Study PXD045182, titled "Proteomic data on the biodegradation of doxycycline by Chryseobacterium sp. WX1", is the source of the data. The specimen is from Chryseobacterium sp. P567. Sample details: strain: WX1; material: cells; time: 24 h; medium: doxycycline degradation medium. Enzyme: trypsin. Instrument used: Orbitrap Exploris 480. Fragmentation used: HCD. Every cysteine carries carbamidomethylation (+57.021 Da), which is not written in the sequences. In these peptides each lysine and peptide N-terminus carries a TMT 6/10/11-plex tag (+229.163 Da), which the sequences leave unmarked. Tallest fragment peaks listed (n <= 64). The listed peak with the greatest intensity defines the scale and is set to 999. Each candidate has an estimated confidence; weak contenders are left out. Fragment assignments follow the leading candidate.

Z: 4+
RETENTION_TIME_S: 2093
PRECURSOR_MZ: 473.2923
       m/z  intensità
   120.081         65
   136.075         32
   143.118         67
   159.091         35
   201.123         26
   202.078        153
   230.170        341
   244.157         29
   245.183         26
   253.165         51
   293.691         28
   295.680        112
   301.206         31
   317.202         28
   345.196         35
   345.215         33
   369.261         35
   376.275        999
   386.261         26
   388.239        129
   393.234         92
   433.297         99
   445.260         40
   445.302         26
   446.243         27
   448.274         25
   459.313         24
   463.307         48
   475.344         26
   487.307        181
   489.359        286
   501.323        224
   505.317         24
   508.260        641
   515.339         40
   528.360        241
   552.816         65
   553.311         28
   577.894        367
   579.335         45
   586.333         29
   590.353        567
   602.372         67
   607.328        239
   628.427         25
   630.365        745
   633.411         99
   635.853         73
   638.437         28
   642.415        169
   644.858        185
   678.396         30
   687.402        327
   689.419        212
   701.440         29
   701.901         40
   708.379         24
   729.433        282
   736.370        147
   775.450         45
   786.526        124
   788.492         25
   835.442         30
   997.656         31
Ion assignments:
376.275  y1
489.359  y2
245.183  y2(2+)
786.526  y5
528.360  y7(2+)
577.894  y8(2+)
642.415  y9(2+)
393.234  b1
508.260  b2
607.328  b3
736.370  b4
835.442  b5
552.816  b7(2+)
644.858  b9(2+)
463.307  y6-NH3(2+)
633.411  y9-H2O(2+)
635.853  b9-H2O(2+)
579.335  a3
708.379  a4
201.123  SI internal
369.261  VLR internal
136.075  imm. Y
230.170  cleaved tag
Proposed peptide: YDVEVLRPSIIK
Chance of being right: 99%
Runners-up: -
Modifications: only the fixed ones; Calculated monoisotopic mass: 1889.1392 Da; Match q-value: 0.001; Neutral mass: 1889.140 Da; Order taken from the database: L6-R7, P8-S9